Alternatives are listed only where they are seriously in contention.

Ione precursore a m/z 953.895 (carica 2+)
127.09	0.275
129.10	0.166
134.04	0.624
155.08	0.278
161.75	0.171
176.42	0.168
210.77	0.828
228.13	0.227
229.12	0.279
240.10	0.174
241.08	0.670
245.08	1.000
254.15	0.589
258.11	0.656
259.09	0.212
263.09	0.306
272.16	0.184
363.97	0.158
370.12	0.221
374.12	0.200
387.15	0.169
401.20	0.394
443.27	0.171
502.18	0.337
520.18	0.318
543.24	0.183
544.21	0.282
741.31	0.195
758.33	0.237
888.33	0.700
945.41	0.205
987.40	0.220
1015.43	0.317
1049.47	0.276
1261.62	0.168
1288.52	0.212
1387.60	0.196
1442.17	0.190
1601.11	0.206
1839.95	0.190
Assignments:
134.04  y_1 +D
263.09  y_2 +E
520.18  y_4 +QE
272.16  b_3 +ATV
401.20  b_4 +E
758.33  b_7 +PME
1015.43  b_10 +GEA
1288.52  b_13 +SAD
1387.60  b_14 +V
245.08  y_2-18
374.12  y_3-18
502.18  y_4-18
155.08  b_2-18
254.15  b_3-18
228.13  VQ internal
229.12  VE internal
240.10  QE-18 internal
241.08  EE-18 internal
258.11  QE internal
259.09  EE internal
387.15  QEE internal
544.21  PMEGE internal
Hits:
- ATVEPMEGEASADVQEED [0.90]
Mods: none
Elemental formula: C76H119N19O36S
Bond coverage: 8 of 17
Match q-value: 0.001
Neutral mass: 1905.775 Da
Order not shown by the fragments: A1-V3, P5-E7, G8-A10, S11-D13, Q15-E16

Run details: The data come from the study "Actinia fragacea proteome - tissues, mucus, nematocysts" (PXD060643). Derived from Actinia fragacea. Digestion: trypsin. Which instrument? Q Exactive HF.